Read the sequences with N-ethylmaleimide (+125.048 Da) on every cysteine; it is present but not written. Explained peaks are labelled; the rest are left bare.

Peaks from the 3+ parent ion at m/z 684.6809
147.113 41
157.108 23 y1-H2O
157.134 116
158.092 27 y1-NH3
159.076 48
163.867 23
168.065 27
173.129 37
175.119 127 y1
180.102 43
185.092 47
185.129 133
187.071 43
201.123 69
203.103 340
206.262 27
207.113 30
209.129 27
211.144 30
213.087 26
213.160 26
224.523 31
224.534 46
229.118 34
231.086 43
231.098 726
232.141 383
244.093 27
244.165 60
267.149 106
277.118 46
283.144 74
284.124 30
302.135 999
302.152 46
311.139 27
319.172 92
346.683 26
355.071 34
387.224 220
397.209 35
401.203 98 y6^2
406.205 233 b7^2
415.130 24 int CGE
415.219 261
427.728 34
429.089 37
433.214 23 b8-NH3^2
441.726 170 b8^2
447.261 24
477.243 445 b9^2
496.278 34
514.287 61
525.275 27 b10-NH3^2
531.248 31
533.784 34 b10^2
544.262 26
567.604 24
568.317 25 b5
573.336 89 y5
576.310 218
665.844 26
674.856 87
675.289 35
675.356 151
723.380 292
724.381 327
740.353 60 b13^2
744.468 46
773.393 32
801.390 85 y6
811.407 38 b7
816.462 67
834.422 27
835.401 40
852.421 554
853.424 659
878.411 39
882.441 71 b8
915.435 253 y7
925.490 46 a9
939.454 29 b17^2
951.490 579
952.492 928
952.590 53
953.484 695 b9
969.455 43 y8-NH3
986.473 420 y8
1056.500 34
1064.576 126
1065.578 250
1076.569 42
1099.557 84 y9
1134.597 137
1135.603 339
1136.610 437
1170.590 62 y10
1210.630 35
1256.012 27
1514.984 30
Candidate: NSRPLQDAAIANCGELVR
Probability: 0.99
Modifications: only the fixed ones
Calculated mass: 2051.0218 Da
Precursor error: -0.5 ppm
Explained intensity: 24%
Bonds covered: 9 of 17
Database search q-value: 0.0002
Source protein: peptidylprolyl isomerase (Moca-cyp, Q8IGV4)
Protein positions: 199-216
Precursor neutral mass: 2051.021 Da
Apparently also in the isolation window: TEAIVEFVASGSR (2+, m/z 683.35): b2 231.098, b3 302.135, y3 319.172, b4 415.219, b5 514.287, y6 576.310, y7 723.380, y8 852.421, y9 951.490, y10 1064.576, y11 1135.603

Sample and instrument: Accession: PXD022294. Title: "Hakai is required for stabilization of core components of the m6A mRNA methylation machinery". The sample was prepared from Drosophila melanogaster. Sample conditions: strain: S2R+; material: cells; genotype: control knockdown (lacZ dsRNA). Digest: trypsin. Instrument and fragmentation method: Q Exactive Plus, HCD.